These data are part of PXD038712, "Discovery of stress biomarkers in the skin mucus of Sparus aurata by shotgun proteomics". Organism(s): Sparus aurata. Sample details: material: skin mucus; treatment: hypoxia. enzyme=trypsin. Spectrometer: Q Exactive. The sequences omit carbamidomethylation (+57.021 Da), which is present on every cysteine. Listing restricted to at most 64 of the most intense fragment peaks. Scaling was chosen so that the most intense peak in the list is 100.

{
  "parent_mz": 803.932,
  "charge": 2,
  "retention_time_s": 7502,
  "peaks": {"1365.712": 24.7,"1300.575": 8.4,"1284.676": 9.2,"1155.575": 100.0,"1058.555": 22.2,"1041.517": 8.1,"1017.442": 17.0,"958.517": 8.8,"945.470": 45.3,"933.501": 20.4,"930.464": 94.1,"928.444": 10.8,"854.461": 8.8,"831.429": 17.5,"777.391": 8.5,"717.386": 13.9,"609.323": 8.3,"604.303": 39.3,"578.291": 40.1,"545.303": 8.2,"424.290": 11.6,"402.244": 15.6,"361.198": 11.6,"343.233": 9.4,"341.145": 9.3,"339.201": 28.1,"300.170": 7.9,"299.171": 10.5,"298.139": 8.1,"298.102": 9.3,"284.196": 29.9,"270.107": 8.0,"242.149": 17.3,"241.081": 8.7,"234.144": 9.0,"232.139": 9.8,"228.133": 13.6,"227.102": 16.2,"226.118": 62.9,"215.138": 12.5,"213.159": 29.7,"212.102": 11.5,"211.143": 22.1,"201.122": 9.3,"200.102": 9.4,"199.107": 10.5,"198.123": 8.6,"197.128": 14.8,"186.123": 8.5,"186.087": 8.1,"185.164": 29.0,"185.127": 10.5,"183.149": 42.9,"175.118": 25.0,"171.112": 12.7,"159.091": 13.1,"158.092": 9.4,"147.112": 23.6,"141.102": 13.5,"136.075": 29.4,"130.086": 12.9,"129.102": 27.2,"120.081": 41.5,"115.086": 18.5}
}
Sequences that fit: {"AGIPLPQPTLEEWR": "very likely, 90%"}
Explained intensity: 29%; Bonds covered: 6 of 13; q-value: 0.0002; Protein: Rho guanine nucleotide exchange factor 15b (arhgef15b, A0A671VR00); Position in protein: 395-408; Taxon: Sparus aurata; Order taken from the database: A1-I3, P6-Q7, P8-E12
Fragment assignments: 1155.575 is y9, 930.464 is y7, 578.291 is y9++, 339.201 is b4, 175.118 is y1, 1365.712 is y11, 242.149 is b3, 159.091 is immonium W, 361.198 is y2, 158.092 is y1-NH3